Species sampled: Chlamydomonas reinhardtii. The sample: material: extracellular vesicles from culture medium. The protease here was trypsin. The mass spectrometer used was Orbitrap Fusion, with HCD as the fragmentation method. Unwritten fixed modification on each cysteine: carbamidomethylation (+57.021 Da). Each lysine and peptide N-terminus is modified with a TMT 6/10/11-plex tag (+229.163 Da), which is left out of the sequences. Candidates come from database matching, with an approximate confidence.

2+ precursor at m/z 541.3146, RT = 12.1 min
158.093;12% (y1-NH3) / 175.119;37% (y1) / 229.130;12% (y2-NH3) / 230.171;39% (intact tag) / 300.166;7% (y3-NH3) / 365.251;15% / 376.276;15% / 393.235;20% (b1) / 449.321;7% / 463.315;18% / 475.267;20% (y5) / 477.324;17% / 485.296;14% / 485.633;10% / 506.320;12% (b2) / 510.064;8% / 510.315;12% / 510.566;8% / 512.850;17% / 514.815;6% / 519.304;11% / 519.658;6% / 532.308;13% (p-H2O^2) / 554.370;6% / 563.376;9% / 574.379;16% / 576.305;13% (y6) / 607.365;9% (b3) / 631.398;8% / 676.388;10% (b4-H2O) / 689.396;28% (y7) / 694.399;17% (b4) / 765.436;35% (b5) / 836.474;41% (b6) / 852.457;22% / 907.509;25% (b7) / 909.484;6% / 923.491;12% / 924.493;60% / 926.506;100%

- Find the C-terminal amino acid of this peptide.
  Arginine, written R.

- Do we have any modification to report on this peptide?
  No modifications to list.

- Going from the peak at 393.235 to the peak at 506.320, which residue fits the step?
  Here the gap is 113.085, a match for leucine or isoleucine (L/I) with its residue mass of 113.084.

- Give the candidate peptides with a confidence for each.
  1. YLTSAAAR (confident, 99%)

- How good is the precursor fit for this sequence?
  That is an error of +1.5 ppm, since the calculated m/z is 541.3138.

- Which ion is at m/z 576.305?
  Peak m/z 576.305 -> y6: the last 6 residues (TSAAAR), charge 1+.

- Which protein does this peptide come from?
  Uncharacterized protein (CHLRE_09g392867v5, A0A2K3DCH9), residues 1365 to 1372; it is shared, with other genes numbering 1.